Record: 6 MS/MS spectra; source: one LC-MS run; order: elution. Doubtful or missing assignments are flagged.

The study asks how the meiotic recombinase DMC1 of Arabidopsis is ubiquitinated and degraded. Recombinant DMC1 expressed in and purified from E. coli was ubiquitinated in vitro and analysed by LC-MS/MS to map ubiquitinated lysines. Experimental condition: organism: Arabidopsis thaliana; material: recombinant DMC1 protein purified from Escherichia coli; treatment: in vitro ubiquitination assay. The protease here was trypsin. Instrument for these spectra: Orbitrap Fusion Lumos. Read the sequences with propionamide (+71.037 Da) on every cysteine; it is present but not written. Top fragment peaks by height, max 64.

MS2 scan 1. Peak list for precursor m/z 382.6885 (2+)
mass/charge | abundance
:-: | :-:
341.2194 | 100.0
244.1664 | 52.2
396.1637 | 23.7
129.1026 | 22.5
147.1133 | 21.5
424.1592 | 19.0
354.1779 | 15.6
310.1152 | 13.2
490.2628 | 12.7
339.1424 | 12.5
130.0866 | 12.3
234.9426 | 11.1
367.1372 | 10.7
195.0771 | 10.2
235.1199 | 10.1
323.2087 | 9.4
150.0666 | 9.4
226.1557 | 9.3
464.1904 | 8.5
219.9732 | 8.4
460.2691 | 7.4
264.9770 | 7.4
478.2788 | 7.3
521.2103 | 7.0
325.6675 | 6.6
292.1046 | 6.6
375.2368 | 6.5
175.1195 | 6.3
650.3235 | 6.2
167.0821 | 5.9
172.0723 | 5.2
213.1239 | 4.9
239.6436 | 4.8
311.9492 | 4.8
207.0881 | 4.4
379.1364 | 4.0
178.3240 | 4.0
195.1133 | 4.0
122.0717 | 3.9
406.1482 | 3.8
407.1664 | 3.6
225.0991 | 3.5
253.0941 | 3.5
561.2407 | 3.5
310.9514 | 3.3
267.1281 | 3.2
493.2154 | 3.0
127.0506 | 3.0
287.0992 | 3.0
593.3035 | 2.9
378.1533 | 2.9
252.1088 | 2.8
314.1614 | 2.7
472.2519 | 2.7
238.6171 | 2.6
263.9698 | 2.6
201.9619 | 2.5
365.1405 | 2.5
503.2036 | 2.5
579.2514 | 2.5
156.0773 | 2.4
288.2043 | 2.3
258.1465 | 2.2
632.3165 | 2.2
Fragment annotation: y1 at 147.11 | y2 at 244.17 | y3 at 341.22 | y4 at 478.28 | y4 2+ at 239.64 | y5 at 593.30 | y6 at 650.32 | y6 2+ at 325.67 | y7 2+ at 354.18 | b3 at 172.07 | b4 at 287.10 | b5 at 424.16 | b6 at 521.21 | y1-H2O at 129.10 | y1-NH3 at 130.09 | y2-H2O at 226.16 | y3-H2O at 323.21 | y4-H2O at 460.27 | y6-H2O at 632.32 | b5-H2O at 406.15 | b6-H2O at 503.20 | a5 at 396.16 | a6 at 493.22 | internal-PP at 195.11 | internal-DH-CO at 225.10 | internal-HP at 235.12 | internal-DH at 253.09 | internal-GDH at 310.12 | internal-GGDH at 367.14 | internal-GDHP at 407.17
Likeliest peptide: GGGDHPPK (confidence 99%)
Formula: C32H49N11O11
Error: +1.5 ppm
Intensity explained: 69%
Specificity: one end was not made by the enzyme

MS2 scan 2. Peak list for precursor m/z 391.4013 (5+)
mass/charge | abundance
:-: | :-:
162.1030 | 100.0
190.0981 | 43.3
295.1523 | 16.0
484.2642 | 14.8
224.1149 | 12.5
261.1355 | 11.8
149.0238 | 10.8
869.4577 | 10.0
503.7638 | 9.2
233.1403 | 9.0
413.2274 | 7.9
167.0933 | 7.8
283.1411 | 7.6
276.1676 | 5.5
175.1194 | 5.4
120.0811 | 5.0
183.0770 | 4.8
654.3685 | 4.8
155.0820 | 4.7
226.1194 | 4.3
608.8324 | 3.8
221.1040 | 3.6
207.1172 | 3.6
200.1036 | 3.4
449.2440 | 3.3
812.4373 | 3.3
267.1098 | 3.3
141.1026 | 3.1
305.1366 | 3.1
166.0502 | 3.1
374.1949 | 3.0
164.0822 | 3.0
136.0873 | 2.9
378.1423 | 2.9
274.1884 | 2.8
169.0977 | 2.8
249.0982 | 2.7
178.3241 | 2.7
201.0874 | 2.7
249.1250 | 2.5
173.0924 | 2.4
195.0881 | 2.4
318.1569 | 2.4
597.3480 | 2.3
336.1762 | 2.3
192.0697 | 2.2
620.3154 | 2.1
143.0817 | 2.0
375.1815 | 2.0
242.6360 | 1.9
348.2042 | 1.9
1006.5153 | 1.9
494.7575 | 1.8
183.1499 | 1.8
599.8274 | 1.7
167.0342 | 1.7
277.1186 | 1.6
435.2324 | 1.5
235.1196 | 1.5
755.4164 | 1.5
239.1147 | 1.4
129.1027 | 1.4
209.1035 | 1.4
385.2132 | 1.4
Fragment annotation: y1 at 175.12 | y2 at 276.17 | y3 at 413.23 | y3 2+ at 207.12 | y4 at 484.26 | y4 2+ at 242.64 | y5 at 597.35 | y6 at 654.37 | y7 at 755.42 | y8 at 812.44 | y9 at 869.46 | y9 2+ at 435.23 | y10 at 1006.52 | y10 2+ at 503.76 | y10 3+ at 336.18 | y12 2+ at 608.83 | b2 at 200.10 | y10-H2O 2+ at 494.76 | y12-H2O 2+ at 599.83 | b2-NH3 at 183.08 | internal-HPL at 348.20
Likeliest peptide: AQAAEEHPLHGGTGIAHTR (confidence 99%)
Formula: C82H129N29O27
Error: +4.5 ppm
Intensity explained: 23%
Specificity: one end was not made by the enzyme

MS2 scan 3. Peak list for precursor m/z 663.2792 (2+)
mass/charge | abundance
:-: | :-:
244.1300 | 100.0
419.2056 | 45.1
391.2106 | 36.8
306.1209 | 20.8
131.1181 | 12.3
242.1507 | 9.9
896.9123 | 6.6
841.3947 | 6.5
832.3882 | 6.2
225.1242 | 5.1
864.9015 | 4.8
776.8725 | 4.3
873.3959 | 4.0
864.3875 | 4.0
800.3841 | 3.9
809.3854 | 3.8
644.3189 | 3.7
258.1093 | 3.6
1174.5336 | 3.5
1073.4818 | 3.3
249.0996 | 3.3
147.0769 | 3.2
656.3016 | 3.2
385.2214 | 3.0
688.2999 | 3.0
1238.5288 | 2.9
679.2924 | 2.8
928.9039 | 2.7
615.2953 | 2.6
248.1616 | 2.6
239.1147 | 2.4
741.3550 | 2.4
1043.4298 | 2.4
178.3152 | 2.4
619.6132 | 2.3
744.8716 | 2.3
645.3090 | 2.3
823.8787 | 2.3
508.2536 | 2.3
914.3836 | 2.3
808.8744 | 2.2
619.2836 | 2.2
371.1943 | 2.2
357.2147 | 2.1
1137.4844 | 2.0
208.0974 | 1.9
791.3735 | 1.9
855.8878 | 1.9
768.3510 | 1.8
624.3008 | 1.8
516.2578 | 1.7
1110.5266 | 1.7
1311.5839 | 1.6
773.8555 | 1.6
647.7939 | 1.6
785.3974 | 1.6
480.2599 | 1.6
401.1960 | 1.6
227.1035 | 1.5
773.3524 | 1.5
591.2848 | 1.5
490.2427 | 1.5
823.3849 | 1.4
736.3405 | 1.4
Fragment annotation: y7 at 914.38 | y8 at 1043.43
Likeliest peptide: GSHEYCDVMGR picked at isotope +1 (confidence 40%)

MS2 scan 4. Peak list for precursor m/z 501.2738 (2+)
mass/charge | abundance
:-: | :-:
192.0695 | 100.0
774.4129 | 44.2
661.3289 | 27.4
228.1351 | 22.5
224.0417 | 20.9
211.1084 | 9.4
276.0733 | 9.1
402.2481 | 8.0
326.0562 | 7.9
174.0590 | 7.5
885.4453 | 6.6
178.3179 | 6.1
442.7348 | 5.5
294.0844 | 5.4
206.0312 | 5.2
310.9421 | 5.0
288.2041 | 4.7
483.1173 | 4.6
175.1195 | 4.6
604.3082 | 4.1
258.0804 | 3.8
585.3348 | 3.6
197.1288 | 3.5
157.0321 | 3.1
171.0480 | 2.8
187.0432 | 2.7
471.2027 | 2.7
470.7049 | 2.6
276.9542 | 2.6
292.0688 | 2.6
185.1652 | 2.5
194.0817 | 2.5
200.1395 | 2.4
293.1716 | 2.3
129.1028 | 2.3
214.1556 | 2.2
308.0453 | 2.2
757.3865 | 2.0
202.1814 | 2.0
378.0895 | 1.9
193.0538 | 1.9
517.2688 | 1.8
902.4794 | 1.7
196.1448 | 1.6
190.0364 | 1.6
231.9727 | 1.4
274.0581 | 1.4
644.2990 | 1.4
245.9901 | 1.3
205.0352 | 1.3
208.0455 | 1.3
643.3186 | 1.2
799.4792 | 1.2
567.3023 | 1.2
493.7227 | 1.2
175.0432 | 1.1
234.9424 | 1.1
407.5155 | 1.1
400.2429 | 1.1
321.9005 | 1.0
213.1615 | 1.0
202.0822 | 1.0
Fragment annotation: y1 at 175.12 | y2 at 288.20 | y3 at 402.25 | y5 at 604.31 | y6 at 661.33 | y7 at 774.41 | y8 at 902.48 | b2 at 228.14 | y6-H2O at 643.32 | y6-NH3 at 644.30 | y7-NH3 at 757.39 | y8-NH3 at 885.45 | y8-H2O 2+ at 442.73 | b2-NH3 at 211.11 | a2 at 200.14
Likeliest peptide: VQIGSN[Deamidated]NIR (confidence 95%)
Formula: C41H72N14O15
Error: +2.9 ppm
Intensity explained: 37%

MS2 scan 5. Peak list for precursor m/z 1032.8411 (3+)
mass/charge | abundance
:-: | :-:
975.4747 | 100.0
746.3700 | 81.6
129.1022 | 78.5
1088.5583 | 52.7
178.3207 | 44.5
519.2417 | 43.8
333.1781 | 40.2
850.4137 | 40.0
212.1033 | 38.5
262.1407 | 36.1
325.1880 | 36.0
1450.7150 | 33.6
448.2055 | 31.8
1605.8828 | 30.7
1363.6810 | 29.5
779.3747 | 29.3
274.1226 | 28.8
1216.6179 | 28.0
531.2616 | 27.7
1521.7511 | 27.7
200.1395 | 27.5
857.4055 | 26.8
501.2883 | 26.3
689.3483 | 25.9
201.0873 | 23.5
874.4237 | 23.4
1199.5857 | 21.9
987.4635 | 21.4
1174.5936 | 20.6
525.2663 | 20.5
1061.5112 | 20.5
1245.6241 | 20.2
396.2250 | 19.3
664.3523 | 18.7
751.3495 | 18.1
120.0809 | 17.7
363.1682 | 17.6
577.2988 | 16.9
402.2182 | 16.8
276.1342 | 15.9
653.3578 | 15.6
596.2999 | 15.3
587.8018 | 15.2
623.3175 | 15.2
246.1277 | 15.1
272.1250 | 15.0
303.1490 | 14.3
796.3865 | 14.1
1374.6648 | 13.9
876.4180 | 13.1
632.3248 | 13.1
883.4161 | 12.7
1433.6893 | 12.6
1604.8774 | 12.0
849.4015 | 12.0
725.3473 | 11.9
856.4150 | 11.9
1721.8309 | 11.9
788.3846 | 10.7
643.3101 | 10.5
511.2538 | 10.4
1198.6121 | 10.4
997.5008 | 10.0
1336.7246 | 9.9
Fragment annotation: y2 at 262.14 | y3 at 333.18 | y4 at 448.21 | y5 at 519.24 | y6 at 632.32 | y7 at 689.35 | y8 at 746.37 | y9 at 874.42 | y10 at 975.47 | y11 at 1088.56 | y12 at 1216.62 | y13 at 1363.68 | y14 at 1450.72 | y15 at 1521.75 | y17 at 1721.83 | b2 at 274.12 | b3 at 402.22 | b4 at 501.29 | b5 at 664.35 | b6 at 779.37 | b7 at 850.41 | b9 at 1061.51 | b9 2+ at 531.26 | b10 at 1174.59 | b10 2+ at 587.80 | b11 at 1245.62 | b11 2+ at 623.32 | b12 at 1374.66 | y9-H2O at 856.42 | y9-NH3 at 857.41 | y12-H2O at 1198.61 | y12-NH3 at 1199.59 | y14-NH3 at 1433.69 | a2 at 246.13 | internal-AK at 200.14 | internal-AE at 201.09 | internal-PN at 212.10 | internal-AEA at 272.13 | internal-FQ at 276.13 | internal-CK at 303.15 | internal-PNL at 325.19 | internal-SFQ at 363.17 | internal-APNL at 396.23 | internal-PNLAE at 525.27 | imm. F at 120.08
Likeliest peptide: VCKVYDAPNLAEAEASFQITQGGIADAKD picked at isotope +1 (confidence 99%)
Formula: C134H211N35O47S
Intensity explained: 77%

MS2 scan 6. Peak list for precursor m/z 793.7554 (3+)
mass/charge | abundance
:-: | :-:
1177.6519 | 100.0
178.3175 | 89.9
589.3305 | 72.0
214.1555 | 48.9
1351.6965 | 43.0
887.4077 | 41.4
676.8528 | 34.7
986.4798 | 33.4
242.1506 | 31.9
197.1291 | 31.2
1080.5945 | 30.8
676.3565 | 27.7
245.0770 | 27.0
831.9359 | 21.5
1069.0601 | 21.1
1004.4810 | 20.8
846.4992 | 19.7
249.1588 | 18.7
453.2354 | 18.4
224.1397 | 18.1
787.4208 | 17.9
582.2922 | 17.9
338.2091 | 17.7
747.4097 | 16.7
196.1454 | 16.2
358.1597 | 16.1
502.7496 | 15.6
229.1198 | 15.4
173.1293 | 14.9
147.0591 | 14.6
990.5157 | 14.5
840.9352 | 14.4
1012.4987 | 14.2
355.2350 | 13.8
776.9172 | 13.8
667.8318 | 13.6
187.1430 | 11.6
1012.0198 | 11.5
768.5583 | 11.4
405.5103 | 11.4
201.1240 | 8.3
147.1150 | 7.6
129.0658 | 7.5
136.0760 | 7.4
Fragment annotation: y6 at 747.41 | y7 at 846.50 | y9 at 1080.59 | y10 at 1177.65 | y10 2+ at 589.33 | y11 at 1351.70 | y11 2+ at 676.36 | y17 2+ at 1012.02 | b2 at 242.15 | b3 at 355.24 | y11-NH3 2+ at 667.83 | y14-NH3 2+ at 831.94 | b2-H2O at 224.14 | b3-NH3 at 338.21 | b4-NH3 at 453.24 | a2 at 214.16 | parent-NH3 3+ at 787.42 | internal-SI-CO at 173.13 | internal-SI at 201.12 | internal-LD at 229.12 | internal-DE at 245.08 | internal-LDE at 358.16 | y11 2+ isotope at 676.85
Likeliest peptide: QLLDEVQSICPPHVTIMQVR picked at isotope +2 (confidence 85%)
Formula: C103H173N29O31S2
Intensity explained: 60%